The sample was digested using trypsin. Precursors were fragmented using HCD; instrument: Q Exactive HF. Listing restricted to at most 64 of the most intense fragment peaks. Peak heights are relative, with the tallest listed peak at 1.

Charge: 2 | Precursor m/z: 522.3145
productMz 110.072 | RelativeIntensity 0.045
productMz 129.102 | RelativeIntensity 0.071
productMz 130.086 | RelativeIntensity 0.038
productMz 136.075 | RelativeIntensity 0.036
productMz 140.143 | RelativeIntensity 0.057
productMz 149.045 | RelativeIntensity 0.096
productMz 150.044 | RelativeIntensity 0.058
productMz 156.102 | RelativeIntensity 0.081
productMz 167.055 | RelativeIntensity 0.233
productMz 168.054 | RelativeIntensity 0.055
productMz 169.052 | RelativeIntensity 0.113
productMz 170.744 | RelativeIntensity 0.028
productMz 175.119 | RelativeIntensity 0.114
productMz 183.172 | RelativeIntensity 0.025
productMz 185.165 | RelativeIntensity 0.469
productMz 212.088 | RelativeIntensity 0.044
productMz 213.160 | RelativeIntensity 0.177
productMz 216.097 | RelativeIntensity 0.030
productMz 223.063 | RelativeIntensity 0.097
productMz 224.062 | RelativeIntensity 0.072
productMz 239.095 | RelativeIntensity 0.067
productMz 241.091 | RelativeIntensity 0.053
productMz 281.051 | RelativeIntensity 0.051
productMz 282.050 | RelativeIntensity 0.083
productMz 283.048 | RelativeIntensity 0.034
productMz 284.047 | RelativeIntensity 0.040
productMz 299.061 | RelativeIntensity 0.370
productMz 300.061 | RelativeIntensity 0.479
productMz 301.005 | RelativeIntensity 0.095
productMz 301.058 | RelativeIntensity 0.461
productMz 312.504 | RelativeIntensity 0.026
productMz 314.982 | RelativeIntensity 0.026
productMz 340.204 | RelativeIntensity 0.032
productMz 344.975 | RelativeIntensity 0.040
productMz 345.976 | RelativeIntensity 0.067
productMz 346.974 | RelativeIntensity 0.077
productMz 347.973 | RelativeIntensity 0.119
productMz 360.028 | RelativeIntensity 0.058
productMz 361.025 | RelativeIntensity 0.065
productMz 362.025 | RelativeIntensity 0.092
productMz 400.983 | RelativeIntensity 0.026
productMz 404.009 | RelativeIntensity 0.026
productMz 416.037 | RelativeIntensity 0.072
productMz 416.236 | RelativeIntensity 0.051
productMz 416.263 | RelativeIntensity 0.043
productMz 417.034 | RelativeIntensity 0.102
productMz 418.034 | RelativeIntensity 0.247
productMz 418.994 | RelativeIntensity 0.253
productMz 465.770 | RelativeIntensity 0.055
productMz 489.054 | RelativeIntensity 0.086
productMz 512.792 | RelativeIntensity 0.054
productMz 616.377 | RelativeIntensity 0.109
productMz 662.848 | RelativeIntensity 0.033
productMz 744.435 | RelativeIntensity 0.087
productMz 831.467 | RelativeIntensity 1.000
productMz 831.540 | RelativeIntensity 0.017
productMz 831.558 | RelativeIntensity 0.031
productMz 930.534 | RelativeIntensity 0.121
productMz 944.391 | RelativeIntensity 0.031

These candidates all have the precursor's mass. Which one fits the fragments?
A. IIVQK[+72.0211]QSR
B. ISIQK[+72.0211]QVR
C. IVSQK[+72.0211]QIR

C
b and y ions matched to peaks: 3 for A, 3 for B and 9 for C.

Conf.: 0.90
Peak labels:
  175.119 y1
  416.263 y3
  616.377 y4
  744.435 y5
  831.467 y6
  416.236 y6^2+
  930.534 y7
  465.770 y7^2+
  213.160 b2
  185.165 a2